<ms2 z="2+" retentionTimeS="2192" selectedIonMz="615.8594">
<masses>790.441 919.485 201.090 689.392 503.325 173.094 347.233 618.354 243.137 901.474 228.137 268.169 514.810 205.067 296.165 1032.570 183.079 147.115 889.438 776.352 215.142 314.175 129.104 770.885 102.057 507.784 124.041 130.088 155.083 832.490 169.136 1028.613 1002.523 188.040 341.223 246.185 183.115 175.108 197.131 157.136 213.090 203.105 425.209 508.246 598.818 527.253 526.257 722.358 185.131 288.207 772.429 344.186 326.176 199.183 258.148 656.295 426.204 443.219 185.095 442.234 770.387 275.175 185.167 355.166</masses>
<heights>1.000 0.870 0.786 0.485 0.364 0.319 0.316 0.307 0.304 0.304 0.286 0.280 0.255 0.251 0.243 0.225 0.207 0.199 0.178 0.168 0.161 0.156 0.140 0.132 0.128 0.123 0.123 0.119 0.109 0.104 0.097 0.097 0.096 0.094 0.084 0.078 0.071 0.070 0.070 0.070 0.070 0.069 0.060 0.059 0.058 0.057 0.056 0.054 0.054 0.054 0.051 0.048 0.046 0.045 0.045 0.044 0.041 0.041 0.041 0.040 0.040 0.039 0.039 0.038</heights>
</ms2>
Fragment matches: [(147.12, "y1 +K"), (503.33, "y4 +DLK"), (832.49, "y7 +SEI"), (1028.61, "y9 +PV"), (514.81, "y9++"), (203.11, "b2 +TT"), (129.10, "y1-H2O"), (130.09, "y1-NH3"), (185.10, "b2-H2O"), (175.11, "a2"), (102.06, "E immonium")]
Leading candidate: TTPVSEIDLKK
ID confidence: 90%
Mods: none | Monoisotopic mass: 1229.6867 Da | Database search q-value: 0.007 | Protein: UPF0637 protein RAK27_16230 (RAK27_16230, A0AAW9K660) | Taxon: Carnobacterium maltaromaticum
Probably mixed in: EAIETADGVTVK, charge 2, m/z 616.83; its peaks: b2 201.09, y2 246.19, b3 314.18, y3 347.23, b4 443.22, y6 618.35, y7 689.39, y8 790.44, y9 919.49, y10 1032.57

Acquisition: Sample details: material: bacterial cells; medium: meat simulation medium; time: exponential growth phase. The proteins had been digested by trypsin. For these measurements the instrument was Q Exactive HF-X and fragmentation was done by HCD.